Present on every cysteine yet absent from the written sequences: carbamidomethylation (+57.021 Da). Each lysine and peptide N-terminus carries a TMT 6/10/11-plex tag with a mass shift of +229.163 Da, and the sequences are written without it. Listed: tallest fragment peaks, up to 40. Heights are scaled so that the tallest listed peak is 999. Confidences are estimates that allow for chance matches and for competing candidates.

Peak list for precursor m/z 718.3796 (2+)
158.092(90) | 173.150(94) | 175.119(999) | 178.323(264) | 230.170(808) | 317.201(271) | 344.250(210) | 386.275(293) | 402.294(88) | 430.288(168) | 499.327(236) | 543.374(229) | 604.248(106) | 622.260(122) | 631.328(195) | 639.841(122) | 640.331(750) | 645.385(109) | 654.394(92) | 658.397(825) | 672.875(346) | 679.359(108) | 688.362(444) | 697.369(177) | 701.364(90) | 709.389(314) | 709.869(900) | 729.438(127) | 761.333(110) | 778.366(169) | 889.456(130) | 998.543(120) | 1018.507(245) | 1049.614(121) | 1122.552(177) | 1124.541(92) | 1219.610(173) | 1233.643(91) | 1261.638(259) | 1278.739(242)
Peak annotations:
175.119 → y1 +R
778.366 → y6
317.201 → b1 +S
430.288 → b2 +L
543.374 → b3 +L
658.397 → b4 +D
729.438 → b5 +A
889.456 → b6 +C
1018.507 → b7 +E
1261.638 → b9 +SR
631.328 → b9^2
158.092 → y1-17
761.333 → y6-17
402.294 → a2
1233.643 → a9
709.389 → prec-18^2
709.869 → prec-17^2
230.170 → whole tag
Peptide: SLLDACESRR
Reliability: 0.99
Close rivals: none
Mods: only the fixed ones | Theoretical neutral mass: 1434.7452 Da | Error: -0.4 ppm | Matched intensity: 57% | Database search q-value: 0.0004 | Species: Homo sapiens | Measured neutral mass: 1434.745 Da

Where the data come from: This one is from Homo sapiens. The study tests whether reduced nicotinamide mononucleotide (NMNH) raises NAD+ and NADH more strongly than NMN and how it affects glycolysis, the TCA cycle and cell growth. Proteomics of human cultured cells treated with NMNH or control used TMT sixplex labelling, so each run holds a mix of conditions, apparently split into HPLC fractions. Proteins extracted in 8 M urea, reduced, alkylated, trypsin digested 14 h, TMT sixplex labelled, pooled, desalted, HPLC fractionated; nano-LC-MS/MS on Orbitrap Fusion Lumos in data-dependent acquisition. Recorded for this sample: material: cultured cells. Peptides were generated by digestion with trypsin. Setup: Orbitrap Fusion Lumos, HCD.